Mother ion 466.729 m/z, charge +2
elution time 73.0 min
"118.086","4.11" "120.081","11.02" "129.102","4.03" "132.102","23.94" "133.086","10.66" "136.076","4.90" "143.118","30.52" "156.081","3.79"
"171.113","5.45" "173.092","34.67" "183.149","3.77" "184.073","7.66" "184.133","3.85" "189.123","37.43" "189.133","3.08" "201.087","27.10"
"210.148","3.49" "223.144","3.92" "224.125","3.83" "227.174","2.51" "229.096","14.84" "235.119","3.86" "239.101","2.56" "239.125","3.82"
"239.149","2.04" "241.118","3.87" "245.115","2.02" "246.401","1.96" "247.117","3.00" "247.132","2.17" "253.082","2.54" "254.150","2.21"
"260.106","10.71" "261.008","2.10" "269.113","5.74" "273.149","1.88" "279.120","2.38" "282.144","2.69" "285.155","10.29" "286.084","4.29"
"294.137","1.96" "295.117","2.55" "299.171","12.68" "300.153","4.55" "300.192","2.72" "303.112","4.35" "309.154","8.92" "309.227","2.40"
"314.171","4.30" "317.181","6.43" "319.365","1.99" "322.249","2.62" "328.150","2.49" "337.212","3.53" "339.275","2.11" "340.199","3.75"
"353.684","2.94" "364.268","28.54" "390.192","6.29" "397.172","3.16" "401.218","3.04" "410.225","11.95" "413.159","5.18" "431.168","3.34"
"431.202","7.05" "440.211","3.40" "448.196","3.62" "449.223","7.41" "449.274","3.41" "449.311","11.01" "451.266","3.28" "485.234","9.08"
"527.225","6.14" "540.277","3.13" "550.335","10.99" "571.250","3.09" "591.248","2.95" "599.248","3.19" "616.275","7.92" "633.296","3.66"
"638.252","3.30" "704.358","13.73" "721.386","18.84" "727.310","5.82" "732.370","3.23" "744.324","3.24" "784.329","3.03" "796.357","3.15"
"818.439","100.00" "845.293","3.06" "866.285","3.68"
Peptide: AELGNMQGL - secure, 99%
Modifications: none
Share of listed intensity explained: 30%
Backbone bonds with an ion: 6 of 8
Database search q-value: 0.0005
Protein's organism: Homo sapiens
Measured neutral mass: 931.443 Da
Order not shown by the fragments: A1-E2, G4-N5
Ions assigned:
132.102,y1+
171.113,y2-H2O+
173.092,a2+
189.123,y2+
201.087,b2+
285.155,int. LGN
299.171,y3-H2O+
300.153,y3-NH3+
303.112,int. GNM
314.171,b3+
317.181,y3+
431.168,int. GNMQ
485.234,b5+
599.248,b6-NH3+
616.275,b6+
727.310,b7-NH3+
732.370,y7+
784.329,b8-NH3+

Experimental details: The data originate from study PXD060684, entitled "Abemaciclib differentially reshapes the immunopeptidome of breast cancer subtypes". Material from Homo sapiens was analysed. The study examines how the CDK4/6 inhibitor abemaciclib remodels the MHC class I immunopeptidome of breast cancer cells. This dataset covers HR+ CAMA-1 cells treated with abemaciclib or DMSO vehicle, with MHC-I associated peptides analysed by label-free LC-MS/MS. The sample: strain: CAMA-1; material: cell line; health: breast adenocarcinoma (HR+); treatment: abemaciclib. Which protease was used? None; the peptides were measured undigested. The spectra were recorded on LTQ FT.